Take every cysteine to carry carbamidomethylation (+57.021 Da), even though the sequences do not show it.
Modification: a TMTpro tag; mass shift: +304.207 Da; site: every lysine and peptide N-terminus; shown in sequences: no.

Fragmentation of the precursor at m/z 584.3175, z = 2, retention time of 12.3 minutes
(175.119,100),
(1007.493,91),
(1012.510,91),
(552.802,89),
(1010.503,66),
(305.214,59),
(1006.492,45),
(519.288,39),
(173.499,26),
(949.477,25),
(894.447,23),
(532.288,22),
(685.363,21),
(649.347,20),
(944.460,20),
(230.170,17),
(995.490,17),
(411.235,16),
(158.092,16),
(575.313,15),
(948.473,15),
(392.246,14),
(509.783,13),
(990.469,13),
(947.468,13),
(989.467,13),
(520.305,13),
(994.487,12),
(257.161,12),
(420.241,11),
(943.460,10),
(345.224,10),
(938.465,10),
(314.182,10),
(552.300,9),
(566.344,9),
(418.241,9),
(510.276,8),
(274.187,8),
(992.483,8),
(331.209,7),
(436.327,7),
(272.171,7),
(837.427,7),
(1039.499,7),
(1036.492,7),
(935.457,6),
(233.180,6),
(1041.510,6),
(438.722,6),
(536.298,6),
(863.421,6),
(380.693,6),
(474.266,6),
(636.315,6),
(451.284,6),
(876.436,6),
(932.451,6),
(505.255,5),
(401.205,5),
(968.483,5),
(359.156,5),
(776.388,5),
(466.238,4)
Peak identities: y(1) +R at 175.119, y(2) +V at 274.187, y(3) +G at 331.209, y(4) +S at 418.241, y(5) +T at 519.288, y(7) +QE at 776.388, b(1) +S at 392.246, b(2) +Q at 520.305, b(3) +E at 649.347, b(5) +TS at 837.427, b(6) +G at 894.447, y(1)-17 at 158.092, y(2)-17 at 257.161, y(3)-17 at 314.182, b(6)-18 at 876.436, parent-18^2+ at 575.313, int(QET) at 359.156, intact tag at 305.214
Best hit: SQETSGVR
How sure: 99%
Molecular formula: C41[13C]7H83N13[15N]2O18
Calculated mass: 1166.6216 Da
Mass error: -1.0 ppm
Matched intensity: 31%
Bond coverage: 7 of 7
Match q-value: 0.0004
Taxon: Rattus norvegicus
Precursor neutral mass: 1166.620 Da

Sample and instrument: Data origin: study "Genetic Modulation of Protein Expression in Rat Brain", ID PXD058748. The analysed material came from Rattus norvegicus. Experimental condition: material: whole brain. The enzyme used for digestion was trypsin. Acquired on Orbitrap Fusion with HCD.